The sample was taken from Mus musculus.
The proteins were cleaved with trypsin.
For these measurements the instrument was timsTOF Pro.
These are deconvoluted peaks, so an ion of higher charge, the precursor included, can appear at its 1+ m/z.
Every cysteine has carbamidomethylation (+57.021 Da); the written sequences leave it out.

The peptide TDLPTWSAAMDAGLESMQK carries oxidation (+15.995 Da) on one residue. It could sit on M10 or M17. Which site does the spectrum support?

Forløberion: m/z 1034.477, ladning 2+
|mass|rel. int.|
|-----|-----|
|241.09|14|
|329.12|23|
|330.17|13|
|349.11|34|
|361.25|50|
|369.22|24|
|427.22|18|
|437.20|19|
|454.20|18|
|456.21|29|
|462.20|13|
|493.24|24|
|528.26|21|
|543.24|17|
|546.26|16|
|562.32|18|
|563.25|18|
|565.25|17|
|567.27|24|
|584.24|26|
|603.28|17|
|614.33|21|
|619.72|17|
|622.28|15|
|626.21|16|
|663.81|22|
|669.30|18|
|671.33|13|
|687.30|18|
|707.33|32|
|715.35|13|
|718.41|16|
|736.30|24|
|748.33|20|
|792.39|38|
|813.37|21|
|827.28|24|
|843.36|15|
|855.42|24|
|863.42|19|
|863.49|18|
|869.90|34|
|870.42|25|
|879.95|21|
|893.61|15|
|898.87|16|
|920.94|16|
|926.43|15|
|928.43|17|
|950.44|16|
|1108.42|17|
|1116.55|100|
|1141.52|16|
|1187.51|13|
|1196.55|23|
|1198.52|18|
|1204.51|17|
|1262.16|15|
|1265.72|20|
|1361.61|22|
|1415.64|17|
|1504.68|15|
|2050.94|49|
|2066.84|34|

For y4 at 493.24, y7 at 792.39 and y8 at 863.42, M10 gives a match and placement on M17 gives none. The peptide is TDLPTWSAAM[Oxidation]DAGLESMQK; the site is M10.

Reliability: 99%
Explained peaks: b3 at 330.17; b4 at 427.22; y4 at 493.24; y10++ at 563.25; y5 at 622.28; y13-NH3++ at 669.30; y7 at 792.39; y8 at 863.42; y16++ at 869.90; y17++ at 926.43; b11-CH4SO at 1141.52; b11-H2O at 1187.51; y11 at 1196.55